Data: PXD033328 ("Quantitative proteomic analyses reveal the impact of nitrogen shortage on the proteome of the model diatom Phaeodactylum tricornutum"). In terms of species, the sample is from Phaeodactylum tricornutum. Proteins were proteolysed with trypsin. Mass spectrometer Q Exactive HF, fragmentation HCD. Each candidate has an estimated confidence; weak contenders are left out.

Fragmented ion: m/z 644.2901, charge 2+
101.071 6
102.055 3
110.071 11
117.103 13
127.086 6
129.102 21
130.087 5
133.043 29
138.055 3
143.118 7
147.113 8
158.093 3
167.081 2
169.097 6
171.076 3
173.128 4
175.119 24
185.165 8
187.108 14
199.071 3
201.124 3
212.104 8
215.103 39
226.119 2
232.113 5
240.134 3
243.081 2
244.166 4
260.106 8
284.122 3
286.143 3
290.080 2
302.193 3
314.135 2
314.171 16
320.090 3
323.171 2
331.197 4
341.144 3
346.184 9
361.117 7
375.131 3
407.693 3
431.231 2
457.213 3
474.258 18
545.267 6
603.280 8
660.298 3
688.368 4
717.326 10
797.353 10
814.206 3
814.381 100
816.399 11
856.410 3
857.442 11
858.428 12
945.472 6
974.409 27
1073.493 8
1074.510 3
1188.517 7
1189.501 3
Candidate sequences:
* VDVC(+57.02)PNEQGNR | very high
Modifications: carbamidomethylation on C4; Formula: C50H82N18O20S; Calculated mass: 1286.5673 Da; Matched intensity: 59%; Bond coverage: 8 of 10; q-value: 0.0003; Source protein: Heat shock protein 70 (PTTT1_LOCUS41371, A0A8J9TAQ6); Stretches of unproven order: E7-Q8, G9-N10
Matched peaks: immonium Q 101.07, immonium E 102.06, immonium C(cam) 133.04, y_1-NH3 158.09, y_1 175.12, a_2 187.11, internal PN 212.10, b_2 215.10, internal VC(+57.02)-CO 232.11, internal VC(+57.02) 260.11, b_3 314.17, internal PNE 341.14, y_3 346.18, internal DVC(+57.02) 375.13, y_7^2+ 407.69, y_4-NH3 457.21, y_5 603.28, y_6 717.33, y_7-NH3 797.35, y_7 814.38, y_8 974.41, y_10 1188.52